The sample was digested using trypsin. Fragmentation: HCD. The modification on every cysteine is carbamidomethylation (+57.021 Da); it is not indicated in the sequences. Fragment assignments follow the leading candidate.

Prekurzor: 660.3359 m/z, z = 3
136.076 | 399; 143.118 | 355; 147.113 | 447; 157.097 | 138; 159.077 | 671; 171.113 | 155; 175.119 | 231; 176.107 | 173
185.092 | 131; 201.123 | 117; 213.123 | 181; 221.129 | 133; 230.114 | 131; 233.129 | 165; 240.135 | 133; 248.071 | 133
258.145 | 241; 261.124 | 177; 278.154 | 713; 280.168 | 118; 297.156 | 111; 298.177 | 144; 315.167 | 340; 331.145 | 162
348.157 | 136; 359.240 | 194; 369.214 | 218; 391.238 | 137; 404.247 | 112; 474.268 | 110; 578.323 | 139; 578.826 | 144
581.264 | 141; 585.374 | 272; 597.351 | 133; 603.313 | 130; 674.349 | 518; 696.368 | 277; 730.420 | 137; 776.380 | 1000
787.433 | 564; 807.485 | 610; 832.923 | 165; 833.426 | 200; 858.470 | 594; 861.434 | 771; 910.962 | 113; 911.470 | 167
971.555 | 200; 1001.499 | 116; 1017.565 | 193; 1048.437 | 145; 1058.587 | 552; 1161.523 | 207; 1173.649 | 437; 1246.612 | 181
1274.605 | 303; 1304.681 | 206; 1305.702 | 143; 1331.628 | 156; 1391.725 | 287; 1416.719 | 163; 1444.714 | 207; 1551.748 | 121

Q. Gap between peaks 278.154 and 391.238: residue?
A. The residue mass of leucine or isoleucine (L/I) is 113.084, which matches the gap of 113.084.

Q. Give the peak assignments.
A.
147.113	y1
278.154	y2
391.238	y3
730.420	y6
1017.565	y8
1173.649	y10
1304.681	y11
1391.725	y12
696.368	y12(2+)
1551.748	y13
776.380	y13(2+)
832.923	y14(2+)
861.434	y15(2+)
910.962	y16(2+)
159.077	b2
258.145	b3
315.167	b4
261.124	y2-17
578.323	y10-18(2+)
240.135	b3-18
297.156	b4-18
143.118	int. AV-28
157.097	int. VG
171.113	int. AV
248.071	int. CS
331.145	int. GIC
578.826	y10-18(2+) M+1
833.426	y14(2+) M+1
911.470	y16(2+) M+1

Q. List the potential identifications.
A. SAVGICSMGVMRPELIMK, probability 99%
Likely co-fragmented peptide: YPSLAIAEDIAR/2 at m/z 659.86, with y1 175.119, b3 348.157, y3 359.240, y4 474.268, y5 603.313, y6 674.349, y7 787.433, y8 858.470, y9 971.555, y10 1058.587